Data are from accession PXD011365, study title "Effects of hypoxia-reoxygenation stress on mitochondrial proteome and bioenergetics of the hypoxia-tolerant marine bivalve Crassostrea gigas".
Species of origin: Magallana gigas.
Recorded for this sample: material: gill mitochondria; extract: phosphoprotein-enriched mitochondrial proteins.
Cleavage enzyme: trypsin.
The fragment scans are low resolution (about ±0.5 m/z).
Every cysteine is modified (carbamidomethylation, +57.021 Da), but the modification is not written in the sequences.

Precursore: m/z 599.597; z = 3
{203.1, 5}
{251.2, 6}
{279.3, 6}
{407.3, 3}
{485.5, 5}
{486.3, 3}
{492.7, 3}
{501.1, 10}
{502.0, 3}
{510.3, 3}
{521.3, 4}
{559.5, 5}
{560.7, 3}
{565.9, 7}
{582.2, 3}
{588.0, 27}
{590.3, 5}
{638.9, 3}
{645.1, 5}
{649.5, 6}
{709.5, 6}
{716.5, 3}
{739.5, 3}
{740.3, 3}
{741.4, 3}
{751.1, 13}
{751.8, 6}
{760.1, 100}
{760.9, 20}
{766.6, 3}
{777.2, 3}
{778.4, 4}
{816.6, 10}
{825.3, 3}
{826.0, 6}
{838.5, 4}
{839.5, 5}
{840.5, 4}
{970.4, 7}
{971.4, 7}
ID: FMTEMHELEQNTMR (0.99)
Chemical formula: C74H117N21O25S3
Matched intensity: 56%
Bond coverage: 8 of 13
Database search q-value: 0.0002
Source protein: Sema domain-containing protein (A0A8W8LTF4)
Location: 1242-1255
Measured neutral mass: 1795.769 Da
Order not shown by the fragments: F1-M2, M5-H6, E7-L8, T12-R14
Fragment annotation: 251.2 [a2], 279.3 [b2], 407.3 [y3], 501.1 [y12-H2O^3 or b8-H2O^2], 510.3 [b8^2], 521.3 [y4], 638.9 [b10^2], 645.1 [y10^2], 649.5 [y5], 709.5 [y11^2], 751.1 [y12-H2O^2], 760.1 [y12^2], 777.2 [b6], 778.4 [y6], 816.6 [y13-H2O^2]